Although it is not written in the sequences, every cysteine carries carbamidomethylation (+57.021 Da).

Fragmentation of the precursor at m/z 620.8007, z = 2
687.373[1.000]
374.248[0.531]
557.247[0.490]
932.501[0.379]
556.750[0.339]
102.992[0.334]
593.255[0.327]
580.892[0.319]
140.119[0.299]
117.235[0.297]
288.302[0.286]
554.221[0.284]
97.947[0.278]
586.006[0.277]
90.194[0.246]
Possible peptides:
* ATDHEPTDARK 55%
Neutral mass: 1239.587 Da
Peak annotations: y6+ = 687.37, y3+ = 374.25, b5+ = 554.22

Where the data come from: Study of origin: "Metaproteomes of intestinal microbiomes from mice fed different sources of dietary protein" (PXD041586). Conditions of this sample: strain: C57BL/6J; material: feces; treatment: 20% casein protein diet. Digestion was done with trypsin. Mass spectrometer Q Exactive HF, fragmentation HCD.